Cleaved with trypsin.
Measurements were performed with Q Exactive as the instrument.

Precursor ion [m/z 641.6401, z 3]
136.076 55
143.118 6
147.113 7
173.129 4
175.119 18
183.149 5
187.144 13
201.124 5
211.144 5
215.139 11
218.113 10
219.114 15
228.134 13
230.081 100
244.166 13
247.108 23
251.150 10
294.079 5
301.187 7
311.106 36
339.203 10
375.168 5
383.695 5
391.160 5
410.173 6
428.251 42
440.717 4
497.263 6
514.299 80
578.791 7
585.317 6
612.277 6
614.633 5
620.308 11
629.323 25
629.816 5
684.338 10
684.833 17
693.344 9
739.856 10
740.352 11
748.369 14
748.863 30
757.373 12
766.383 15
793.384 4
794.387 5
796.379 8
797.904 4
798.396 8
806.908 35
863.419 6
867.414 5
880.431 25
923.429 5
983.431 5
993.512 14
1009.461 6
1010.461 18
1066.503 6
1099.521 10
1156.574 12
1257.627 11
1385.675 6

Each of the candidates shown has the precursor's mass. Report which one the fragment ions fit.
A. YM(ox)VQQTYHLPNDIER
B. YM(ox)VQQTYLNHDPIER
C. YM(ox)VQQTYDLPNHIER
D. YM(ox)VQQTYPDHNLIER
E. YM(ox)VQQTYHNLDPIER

B, sequence YM(ox)VQQTYLNHDPIER. Ion types: b and y; matched: 14 for A, 18 for B, 14 for C, 14 for D and 15 for E.

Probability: 0.99
Fragment assignments: imm. Y at 136.076 | y1 at 175.119 | PI-CO internal at 183.149 | PI internal at 211.144 | VQ internal at 228.134 | b2-CH4SO at 247.108 | b2 at 311.106 | M(ox)VQ internal at 375.168 | y6²⁺ at 383.695 | b3 at 410.173 | y7²⁺ at 440.717 | y8²⁺ at 497.263 | y4 at 514.299 | y9²⁺ at 578.791 | y10-H2O²⁺ at 620.308 | y5 at 629.323 | y11-H2O²⁺ at 684.338 | y11-NH3²⁺ at 684.833 | y11²⁺ at 693.344 | y6-H2O at 748.369 | y12-NH3²⁺ at 748.863 | y12²⁺ at 757.373 | y6 at 766.383 | y13-H2O²⁺ at 797.904 | y13-NH3²⁺ at 798.396 | y13²⁺ at 806.908 | y7 at 880.431 | y8 at 993.512 | y9 at 1156.574 | y10 at 1257.627 | y11 at 1385.675